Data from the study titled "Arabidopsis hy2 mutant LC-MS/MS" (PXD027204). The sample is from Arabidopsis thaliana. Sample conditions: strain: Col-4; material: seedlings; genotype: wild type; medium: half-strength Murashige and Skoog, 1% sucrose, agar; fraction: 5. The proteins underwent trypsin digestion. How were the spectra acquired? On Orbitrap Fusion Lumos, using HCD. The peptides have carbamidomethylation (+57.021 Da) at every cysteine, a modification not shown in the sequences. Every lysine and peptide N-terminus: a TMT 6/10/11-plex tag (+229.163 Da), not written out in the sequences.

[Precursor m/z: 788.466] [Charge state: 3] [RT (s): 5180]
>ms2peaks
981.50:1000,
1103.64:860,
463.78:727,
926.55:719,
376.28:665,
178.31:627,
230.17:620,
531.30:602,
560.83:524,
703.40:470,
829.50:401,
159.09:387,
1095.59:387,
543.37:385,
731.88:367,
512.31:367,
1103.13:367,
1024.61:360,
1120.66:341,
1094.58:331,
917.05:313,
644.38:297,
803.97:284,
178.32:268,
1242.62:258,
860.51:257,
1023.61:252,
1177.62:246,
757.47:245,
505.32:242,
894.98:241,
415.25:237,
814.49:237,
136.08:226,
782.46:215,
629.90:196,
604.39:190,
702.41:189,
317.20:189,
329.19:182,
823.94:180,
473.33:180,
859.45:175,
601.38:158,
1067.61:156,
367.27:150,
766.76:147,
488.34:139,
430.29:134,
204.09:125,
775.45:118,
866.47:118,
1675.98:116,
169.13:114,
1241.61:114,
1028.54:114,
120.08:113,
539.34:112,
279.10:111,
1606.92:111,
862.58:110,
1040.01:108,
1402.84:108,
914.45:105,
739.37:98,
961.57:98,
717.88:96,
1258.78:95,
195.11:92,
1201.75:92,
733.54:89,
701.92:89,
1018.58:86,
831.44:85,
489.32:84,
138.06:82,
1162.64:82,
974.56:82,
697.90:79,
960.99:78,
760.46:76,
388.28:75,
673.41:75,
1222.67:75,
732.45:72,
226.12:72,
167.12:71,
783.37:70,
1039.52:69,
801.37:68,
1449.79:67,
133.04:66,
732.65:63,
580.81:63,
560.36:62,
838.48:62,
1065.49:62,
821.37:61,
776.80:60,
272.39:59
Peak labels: 376.28 y1 | 733.54 y2 | 367.27 y2^2+ | 862.58 y3 | 488.34 y4^2+ | 1201.75 y6 | 601.38 y6^2+ | 1258.78 y7 | 629.90 y7^2+ | 673.41 y8^2+ | 1402.84 y9 | 701.92 y9^2+ | 775.45 y10^2+ | 1606.92 y11 | 803.97 y11^2+ | 860.51 y12^2+ | 917.05 y13^2+ | 974.56 y14^2+ | 317.20 b1 | 531.30 b3 | 644.38 b4 | 757.47 b5 | 814.49 b6 | 961.57 b7 | 1018.58 b8 | 1162.64 b10 | 388.28 a2 | 782.46 parent-18^3+ | 120.08 imm. F | 230.17 cleaved tag
Interpretation: SVDIIGFGSGPELEKK 99%
Mods: only the fixed ones | Formula: C99[13C]12H182N21[15N]3O31 | Monoisotopic mass: 2362.3716 Da | Matched intensity: 28% | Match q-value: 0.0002 | Stretches of unproven order: P11-E12